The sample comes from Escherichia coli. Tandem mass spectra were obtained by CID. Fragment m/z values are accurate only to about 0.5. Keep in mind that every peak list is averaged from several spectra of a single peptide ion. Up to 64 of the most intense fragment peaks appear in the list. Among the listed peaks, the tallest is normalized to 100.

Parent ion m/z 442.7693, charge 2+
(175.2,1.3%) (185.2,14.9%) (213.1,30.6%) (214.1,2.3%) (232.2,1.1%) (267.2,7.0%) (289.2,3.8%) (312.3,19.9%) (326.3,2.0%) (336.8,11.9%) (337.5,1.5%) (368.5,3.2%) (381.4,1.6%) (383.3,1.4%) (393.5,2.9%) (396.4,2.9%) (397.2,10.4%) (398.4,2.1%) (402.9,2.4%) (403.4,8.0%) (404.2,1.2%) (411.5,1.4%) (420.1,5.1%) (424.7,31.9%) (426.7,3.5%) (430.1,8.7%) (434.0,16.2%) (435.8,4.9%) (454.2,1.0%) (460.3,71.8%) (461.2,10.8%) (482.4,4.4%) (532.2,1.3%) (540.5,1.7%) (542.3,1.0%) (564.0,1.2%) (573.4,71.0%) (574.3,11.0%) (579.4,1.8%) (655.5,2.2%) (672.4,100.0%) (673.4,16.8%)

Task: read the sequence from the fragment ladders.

Neutral mass 883.524 Da (precursor m/z 442.7693, 2+).

The y series goes from the C-terminus, and its starting value is water plus a proton (19.018):
y1 175.2: +156.2 = R
y2 232.2: +57.0 = G
y3 289.2: +57.0 = G
y4 403.4: +114.2 = N
y5 460.3: +56.9 = G
y6 573.4: +113.1 = L/I
y7 672.4: +99.0 = V
The last y ion falls 212.1 short of MH+, which corresponds to perhaps D + P, or L/I + V (order unknown)

b ions: N-terminus first, starting mass one proton (1.007):
b2 213.1: +212.1 = perhaps D + P, or L/I + V (order unknown)
b3 312.3: +99.2 = V
b5 482.4: +170.1 = perhaps A + V, or G + L/I (order unknown)

These steps get as far as <212.1>VLGNGGR, leaving the gaps open. L is written for L/I.

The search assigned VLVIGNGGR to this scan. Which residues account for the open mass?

VL weighs 212.152, for the gap of 212.1.
Whole peptide: calculated 883.524 Da, measured 883.524.

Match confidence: very strong
Ion assignments:
mz,ion
175.2,y1 +R
232.2,y2 +G
289.2,y3 +G
403.4,y4 +N
460.3,y5 +G
573.4,y6 +I
672.4,y7 +V
336.8,y7^2
393.5,y8^2 +L
213.1,b2 +VL
312.3,b3 +V
482.4,b5 +IG
655.5,y7-NH3
185.2,a2
434.0,p-H2O^2
404.2,y4 M+1
461.2,y5 M+1
574.3,y6 M+1
673.4,y7 M+1